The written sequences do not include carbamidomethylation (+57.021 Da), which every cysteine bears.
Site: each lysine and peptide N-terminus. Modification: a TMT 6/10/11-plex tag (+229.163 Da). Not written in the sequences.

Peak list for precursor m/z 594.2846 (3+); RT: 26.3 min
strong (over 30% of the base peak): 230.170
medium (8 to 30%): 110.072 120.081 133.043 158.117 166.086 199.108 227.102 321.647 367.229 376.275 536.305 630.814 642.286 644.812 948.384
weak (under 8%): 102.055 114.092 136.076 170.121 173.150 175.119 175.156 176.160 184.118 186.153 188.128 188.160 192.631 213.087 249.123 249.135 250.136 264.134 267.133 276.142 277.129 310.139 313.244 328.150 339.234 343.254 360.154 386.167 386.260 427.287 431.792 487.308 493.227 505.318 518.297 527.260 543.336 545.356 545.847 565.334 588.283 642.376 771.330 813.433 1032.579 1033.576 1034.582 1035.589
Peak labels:
166.086 y1
267.133 y2
493.227 y4
367.229 b1
184.118 b1^2
527.260 b2
264.134 b2^2
642.286 b3
321.647 b3^2
771.330 b4
386.167 b4^2
644.812 b6^2
249.123 y2-H2O
339.234 a1
588.283 precursor-H2O^3
310.139 PET-H2O internal
328.150 PET internal
102.055 imm E
110.072 imm H
120.081 imm F
133.043 imm C(cam)
230.170 cleaved tag
First choice: HCDECKPETF (99%)
Modified residues: only the fixed ones
Theoretical neutral mass: 1779.8326 Da
Mass error: -0.3 ppm
Share of listed intensity explained: 53%
Bonds covered: 7 of 9
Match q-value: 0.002
Source protein: Laminin subunit alpha-2 (Lama2, Q60675)
Location: 943-952
Taxon: Mus musculus
Peptide ends: one end was not made by the enzyme
Order taken from the database: C5-K6, P7-E8

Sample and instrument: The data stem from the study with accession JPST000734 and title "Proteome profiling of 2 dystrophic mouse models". Derived from Mus musculus. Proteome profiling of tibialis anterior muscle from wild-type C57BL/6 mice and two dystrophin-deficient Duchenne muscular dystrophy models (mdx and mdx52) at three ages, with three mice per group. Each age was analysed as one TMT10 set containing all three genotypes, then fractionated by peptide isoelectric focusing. The sample: strain: C57BL/6 background; material: tibialis anterior muscle; health: mixed: healthy and Duchenne muscular dystrophy models; multiplexed genotypes: wild type, mdx, mdx52 (3 mice each); fraction: IEF fraction 57. Digested with trypsin. Spectra from Q Exactive, fragmentation method HCD.